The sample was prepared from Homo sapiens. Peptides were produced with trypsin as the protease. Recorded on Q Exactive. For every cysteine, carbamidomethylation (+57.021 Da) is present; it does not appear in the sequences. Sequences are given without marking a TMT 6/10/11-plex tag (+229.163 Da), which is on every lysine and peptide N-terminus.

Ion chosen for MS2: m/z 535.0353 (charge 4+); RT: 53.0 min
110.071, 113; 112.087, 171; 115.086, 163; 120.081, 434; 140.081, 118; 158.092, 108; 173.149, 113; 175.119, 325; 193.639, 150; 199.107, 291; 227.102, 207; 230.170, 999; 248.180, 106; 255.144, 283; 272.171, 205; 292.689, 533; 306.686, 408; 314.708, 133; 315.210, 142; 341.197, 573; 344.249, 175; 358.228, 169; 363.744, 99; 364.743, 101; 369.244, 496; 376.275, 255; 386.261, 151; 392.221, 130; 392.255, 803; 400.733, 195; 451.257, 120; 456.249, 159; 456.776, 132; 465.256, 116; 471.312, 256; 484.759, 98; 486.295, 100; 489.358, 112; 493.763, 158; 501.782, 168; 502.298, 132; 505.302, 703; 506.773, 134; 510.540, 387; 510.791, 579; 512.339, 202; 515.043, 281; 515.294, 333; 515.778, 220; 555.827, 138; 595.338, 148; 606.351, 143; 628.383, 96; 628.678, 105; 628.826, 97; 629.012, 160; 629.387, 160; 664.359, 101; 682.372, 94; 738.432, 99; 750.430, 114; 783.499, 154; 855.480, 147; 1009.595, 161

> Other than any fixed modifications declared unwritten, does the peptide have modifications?
Yes, this peptide carries phosphorylation on S4.

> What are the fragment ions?
112.087 -> imm R-NH3, 120.081 -> imm F, 158.092 -> y_1-NH3, 175.119 -> y_1, 193.639 -> b_1^2, 199.107 -> int(TP), 227.102 -> int(PE), 230.170 -> cleaved tag, 255.144 -> y_2-NH3, 272.171 -> y_2, 306.686 -> b_3^2, 341.197 -> b_4-H3PO4^2, 363.744 -> y_4^2, 392.255 -> y_5^2, 456.776 -> y_6^2, 465.256 -> b_6-H3PO4^2, 505.302 -> y_7^2, 510.540 -> parent-H3PO4^4, 510.791 -> parent-H3PO4^4 iso1, 512.339 -> int(GPK), 515.778 -> b_7-H3PO4^2, 555.827 -> y_8^2, 595.338 -> b_3-NH3, 606.351 -> y_9^2, 628.826 -> b_9-H3PO4^2, 738.432 -> int(PEGPK), 783.499 -> y_5, 1009.595 -> y_7

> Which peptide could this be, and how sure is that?
RPES[+79.9663]FTTPEGPKPR 98%

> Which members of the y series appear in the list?
y1, y2, y4, y5, y6, y7, y8 and y9.